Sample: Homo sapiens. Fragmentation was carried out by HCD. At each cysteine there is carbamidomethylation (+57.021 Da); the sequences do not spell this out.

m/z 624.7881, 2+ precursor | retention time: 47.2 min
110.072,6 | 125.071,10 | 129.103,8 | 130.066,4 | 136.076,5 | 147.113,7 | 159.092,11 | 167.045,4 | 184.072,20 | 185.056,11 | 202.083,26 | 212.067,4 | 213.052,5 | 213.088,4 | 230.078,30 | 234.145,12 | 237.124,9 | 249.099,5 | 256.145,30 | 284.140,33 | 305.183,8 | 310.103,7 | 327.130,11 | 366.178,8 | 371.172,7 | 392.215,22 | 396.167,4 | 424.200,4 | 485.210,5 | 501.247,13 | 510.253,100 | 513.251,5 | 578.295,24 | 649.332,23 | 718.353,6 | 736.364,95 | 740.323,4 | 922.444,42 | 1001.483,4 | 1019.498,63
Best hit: NDPWSAWSASK
Match probability: 99%
Modified residues: none
Chemical formula: C56H77N15O18
Theoretical neutral mass: 1247.5571 Da
Precursor mass error: +3.6 ppm
Intensity explained: 85%
Bond coverage: 9 of 10
Protein: Sorting nexin-9 (SNX9, Q9Y5X1)
Order taken from the database: N1-D2
Ion assignments: y1-H2O 129.103, y1 147.113, immonium W 159.092, a2 202.083, b2-H2O 212.067, b2-NH3 213.052, int. DP 213.088, b2 230.078, y2 234.145, int. PW-CO 256.145, int. PW 284.140, y3 305.183, b3-NH3 310.103, b3 327.130, int. PWS 371.172, y4 392.215, y9-H2O++ 501.247, y9++ 510.253, y5 578.295, y6 649.332, y7-H2O 718.353, y7 736.364, y8 922.444, y9-H2O 1001.483, y9 1019.498